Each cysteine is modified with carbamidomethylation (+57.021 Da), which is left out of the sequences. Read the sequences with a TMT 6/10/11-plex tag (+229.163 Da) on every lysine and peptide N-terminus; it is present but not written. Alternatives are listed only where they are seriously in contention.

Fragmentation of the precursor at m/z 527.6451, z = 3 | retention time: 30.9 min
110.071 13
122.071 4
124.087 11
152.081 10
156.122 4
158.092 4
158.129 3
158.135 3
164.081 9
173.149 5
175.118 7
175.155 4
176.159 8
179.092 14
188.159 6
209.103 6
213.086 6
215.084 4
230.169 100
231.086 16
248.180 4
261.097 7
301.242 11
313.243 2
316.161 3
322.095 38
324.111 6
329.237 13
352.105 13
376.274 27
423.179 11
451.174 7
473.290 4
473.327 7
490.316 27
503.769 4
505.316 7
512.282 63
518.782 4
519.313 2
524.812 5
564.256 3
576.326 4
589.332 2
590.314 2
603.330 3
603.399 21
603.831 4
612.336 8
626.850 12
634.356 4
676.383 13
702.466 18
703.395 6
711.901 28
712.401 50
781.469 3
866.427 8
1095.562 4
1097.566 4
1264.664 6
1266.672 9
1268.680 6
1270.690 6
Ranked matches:
1. VTCKEEK (90%)
Modifications: only the fixed ones
Chemical formula: C60[13C]12H124N13[15N]3O20S
Calculated mass: 1579.9212 Da
Share of listed intensity explained: 26%
Cleavages seen: 6 of 6
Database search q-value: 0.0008
Protein: DNA mismatch repair protein Msh2 (Msh2, P43247)
Protein's organism: Mus musculus
Observed mass: 1579.913 Da
Fragment assignments: y1+ 376.274, y2+ 505.316, y3+ 634.356, y5++ 576.326, y6++ 626.850, b1+ 329.237, b3+ 590.314, b6++ 603.330, a1+ 301.242, whole tag 230.169, b6++ 13C 603.831

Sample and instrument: Material from Mus musculus was analysed. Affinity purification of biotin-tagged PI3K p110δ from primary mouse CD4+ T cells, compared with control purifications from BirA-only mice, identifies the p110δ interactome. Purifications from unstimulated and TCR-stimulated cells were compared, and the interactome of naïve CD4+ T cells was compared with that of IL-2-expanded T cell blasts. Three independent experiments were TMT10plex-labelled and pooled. Sample details: material: CD4+ T cell blasts; extract: streptavidin affinity purification; mixed: p110δ-AviTag vs control pull-down, unstimulated vs TCR-stimulated. Protease for the digest: trypsin. Acquisition: HCD on Q Exactive Plus.